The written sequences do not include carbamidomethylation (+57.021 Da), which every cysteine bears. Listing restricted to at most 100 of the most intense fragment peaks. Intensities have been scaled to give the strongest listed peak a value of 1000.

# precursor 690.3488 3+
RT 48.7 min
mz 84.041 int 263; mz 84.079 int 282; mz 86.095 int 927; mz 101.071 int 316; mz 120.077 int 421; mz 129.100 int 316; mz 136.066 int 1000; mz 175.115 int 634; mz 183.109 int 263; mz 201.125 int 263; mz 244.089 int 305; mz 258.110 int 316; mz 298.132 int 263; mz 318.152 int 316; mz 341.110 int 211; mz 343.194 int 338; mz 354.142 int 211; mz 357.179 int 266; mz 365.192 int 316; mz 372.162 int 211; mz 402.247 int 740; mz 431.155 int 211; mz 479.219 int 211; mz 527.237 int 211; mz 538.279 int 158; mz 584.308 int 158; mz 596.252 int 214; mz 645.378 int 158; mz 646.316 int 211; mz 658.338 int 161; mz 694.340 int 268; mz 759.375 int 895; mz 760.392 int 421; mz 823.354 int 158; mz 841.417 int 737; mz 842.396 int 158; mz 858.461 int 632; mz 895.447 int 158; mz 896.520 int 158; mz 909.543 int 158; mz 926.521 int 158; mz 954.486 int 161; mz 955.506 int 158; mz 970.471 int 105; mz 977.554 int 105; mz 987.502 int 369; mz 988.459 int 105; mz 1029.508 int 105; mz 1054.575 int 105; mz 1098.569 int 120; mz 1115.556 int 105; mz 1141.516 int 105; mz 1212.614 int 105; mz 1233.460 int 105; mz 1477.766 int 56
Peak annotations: immonium K-NH3 = 84.08, immonium L/I = 86.10, immonium Q = 101.07, y1 = 175.12, b3 = 343.19, internal QEV = 357.18, y3 = 402.25, b6 = 694.34, y6 = 759.38, b7 = 841.42, y7 = 858.46, b8 = 954.49, y8-NH3 = 970.47, y8 = 987.50, y9 = 1115.56
Likeliest peptide: KVDYSTFLQEVNQDQVR, probability 0.99
Calculated mass: 2068.0225 Da
Intensity explained: 43%
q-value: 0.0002
Residues whose order the peaks leave open: K1-D3, Y4-T6, N12-D14, Q15-V16

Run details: Digest: trypsin.